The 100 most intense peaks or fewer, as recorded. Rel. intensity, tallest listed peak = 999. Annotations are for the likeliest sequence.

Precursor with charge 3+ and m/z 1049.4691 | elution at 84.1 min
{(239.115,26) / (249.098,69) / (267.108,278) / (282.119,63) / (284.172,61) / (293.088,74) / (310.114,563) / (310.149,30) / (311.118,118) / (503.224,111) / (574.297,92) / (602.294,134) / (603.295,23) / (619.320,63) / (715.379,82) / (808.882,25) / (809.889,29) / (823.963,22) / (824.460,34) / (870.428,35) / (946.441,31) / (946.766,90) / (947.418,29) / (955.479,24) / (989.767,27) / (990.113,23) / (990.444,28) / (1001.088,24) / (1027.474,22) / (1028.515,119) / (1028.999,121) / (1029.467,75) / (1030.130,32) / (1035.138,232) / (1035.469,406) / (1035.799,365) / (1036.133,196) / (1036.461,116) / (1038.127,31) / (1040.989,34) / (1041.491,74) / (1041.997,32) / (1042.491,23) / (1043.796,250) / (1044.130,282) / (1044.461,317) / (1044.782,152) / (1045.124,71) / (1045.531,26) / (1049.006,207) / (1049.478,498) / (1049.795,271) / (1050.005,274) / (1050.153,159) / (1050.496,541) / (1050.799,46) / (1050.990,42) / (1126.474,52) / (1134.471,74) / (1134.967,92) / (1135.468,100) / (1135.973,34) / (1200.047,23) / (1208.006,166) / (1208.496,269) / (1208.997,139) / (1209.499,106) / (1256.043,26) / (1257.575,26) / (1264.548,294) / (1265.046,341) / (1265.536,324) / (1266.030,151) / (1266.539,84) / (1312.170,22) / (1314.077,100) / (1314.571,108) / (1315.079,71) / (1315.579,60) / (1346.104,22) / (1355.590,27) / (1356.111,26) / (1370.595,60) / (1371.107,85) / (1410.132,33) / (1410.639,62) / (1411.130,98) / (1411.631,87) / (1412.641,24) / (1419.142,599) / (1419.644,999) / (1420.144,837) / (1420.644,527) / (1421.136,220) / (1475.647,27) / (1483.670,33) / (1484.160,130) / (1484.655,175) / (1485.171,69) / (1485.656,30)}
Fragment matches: 282.12 [a2], 284.17 [y2], 310.11 [b2], 311.12 [b2 iso1], 619.32 [b5], 808.88 [y13++], 870.43 [y7], 1043.80 [p-NH3+++], 1044.13 [p-NH3+++ iso1], 1044.46 [p-NH3+++ iso2], 1134.47 [y18++], 1134.97 [y18++ iso1], 1135.47 [y18++ iso2], 1135.97 [y18++ iso3], 1208.01 [y19++], 1256.04 [y20-NH3++], 1264.55 [y20++], 1265.05 [y20++ iso1], 1314.08 [y21++], 1314.57 [y21++ iso1], 1315.08 [y21++ iso2], 1315.58 [y21++ iso3], 1410.13 [y23-H2O++], 1410.64 [y23-H2O++ iso1], 1411.13 [y23-H2O++ iso2], 1411.63 [y23-H2O++ iso3], 1419.14 [y23++], 1419.64 [y23++ iso1], 1420.14 [y23++ iso2], 1420.64 [y23++ iso3], 1483.67 [y24++]
Peptide call: [Carbamyl]-HEPLVLFC[Carbamidomethyl]ESC[Carbamidomethyl]DTLTC[Carbamidomethyl]RDC[Carbamidomethyl]QLNAHK
Conf.: 0.90
Calculated monoisotopic mass: 3145.3838 Da | Precursor error: +0.5 ppm | Bond coverage: 9 of 24 | Protein's organism: Homo sapiens | Neutral mass: 3145.385 Da

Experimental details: Sample origin: Homo sapiens. Sample details: strain: U2OS; treatment: hydroxyurea; time: 2 h; extract: His10-SUMO-2 conjugate purification (denaturing). Enzyme used for proteolysis: trypsin. Fragmentation = HCD.